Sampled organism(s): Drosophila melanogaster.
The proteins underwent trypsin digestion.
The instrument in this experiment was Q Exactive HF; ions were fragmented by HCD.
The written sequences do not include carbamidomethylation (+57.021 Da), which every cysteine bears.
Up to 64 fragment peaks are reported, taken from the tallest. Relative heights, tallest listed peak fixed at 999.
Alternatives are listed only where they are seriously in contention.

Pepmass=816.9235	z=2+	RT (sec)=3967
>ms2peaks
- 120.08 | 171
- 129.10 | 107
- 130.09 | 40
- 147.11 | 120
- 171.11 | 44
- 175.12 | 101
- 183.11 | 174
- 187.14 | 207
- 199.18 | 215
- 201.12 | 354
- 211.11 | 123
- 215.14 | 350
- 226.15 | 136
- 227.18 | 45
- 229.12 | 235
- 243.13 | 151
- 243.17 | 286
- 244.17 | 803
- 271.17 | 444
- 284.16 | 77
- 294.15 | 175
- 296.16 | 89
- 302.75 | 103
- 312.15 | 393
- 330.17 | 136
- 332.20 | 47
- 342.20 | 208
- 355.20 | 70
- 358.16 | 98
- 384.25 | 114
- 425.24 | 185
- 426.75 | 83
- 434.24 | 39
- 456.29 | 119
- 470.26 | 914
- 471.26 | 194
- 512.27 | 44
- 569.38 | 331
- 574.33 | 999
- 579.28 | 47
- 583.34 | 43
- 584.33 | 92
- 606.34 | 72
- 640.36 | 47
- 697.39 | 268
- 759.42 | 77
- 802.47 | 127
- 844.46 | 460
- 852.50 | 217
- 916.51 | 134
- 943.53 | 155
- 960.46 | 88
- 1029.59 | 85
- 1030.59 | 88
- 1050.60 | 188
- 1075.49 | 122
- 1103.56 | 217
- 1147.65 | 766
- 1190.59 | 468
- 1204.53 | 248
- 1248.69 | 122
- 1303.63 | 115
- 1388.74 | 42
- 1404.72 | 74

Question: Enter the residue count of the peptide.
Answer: 15 amino acid residues.

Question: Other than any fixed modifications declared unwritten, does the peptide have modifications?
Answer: None to report.

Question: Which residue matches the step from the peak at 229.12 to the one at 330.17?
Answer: The gap equals 101.05 and corresponds to threonine (T), which has a residue mass of 101.05.

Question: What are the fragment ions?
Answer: imm(F) = 120.08 | y1-H2O = 129.10 | y1-NH3 = 130.09 | y1 = 147.11 | int. GI = 171.11 | int. TL-CO = 187.14 | a2 = 201.12 | b2-H2O = 211.11 | int. TL = 215.14 | y2-H2O = 226.15 | b2 = 229.12 | y2 = 244.17 | b3-H2O = 312.15 | b3 = 330.17 | y3-H2O = 355.20 | b4-H2O = 425.24 | y4 = 470.26 | b5-H2O = 512.27 | y5 = 583.34 | y6 = 640.36 | y7 = 697.39 | y8 = 844.46 | y9 = 943.53 | y10 = 1103.56 | y11 = 1190.59 | y13 = 1404.72

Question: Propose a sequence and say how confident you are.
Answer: EVTLSCVFGGIPEPK - secure, 99%
Probably mixed in: LAFVEDELEVAEDR/2 at m/z 817.90, with y1 = 175.12 | b3 = 332.20 | y8 = 960.46 | y9 = 1075.49 | y10 = 1204.53